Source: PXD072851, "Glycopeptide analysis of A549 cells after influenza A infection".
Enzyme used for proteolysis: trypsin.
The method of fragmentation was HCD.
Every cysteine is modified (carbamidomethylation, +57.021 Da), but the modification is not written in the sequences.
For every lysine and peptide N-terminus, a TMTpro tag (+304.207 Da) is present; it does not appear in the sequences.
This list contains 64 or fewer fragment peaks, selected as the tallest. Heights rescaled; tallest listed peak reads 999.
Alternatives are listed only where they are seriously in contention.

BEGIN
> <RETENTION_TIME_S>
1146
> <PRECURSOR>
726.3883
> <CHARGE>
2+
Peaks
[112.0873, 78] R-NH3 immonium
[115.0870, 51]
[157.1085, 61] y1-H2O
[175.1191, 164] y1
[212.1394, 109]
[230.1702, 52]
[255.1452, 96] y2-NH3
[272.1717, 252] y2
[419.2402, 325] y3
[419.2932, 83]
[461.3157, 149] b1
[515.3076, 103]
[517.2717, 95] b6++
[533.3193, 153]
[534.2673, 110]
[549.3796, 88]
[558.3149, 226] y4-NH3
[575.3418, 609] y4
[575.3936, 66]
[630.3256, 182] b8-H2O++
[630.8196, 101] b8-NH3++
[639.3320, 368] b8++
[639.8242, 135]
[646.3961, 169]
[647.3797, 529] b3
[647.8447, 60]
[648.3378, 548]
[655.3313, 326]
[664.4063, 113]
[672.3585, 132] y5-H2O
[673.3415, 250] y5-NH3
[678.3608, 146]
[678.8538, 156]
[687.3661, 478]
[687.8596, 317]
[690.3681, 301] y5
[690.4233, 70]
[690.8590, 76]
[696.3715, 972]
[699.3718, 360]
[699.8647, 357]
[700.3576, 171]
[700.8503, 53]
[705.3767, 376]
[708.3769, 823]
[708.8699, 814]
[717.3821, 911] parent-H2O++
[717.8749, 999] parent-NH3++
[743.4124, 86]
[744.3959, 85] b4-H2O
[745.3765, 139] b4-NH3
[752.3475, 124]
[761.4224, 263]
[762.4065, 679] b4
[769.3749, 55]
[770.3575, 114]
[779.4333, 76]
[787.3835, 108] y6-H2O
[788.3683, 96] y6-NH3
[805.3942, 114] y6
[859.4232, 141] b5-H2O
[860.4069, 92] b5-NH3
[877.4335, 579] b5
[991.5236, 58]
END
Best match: RADDDRFPR [very high, 99%]
PTMs: only the fixed ones
Chemical formula: C55[13C]7H99N19[15N]2O19
Calculated monoisotopic mass: 1450.7602 Da
Mass error: +1.3 ppm
Explained intensity: 49%
Cleavages seen: 7 of 8
From protein: Eukaryotic translation initiation factor 3 subunit A (EIF3A, Q14152)
Species: Homo sapiens
Observed mass: 1450.762 Da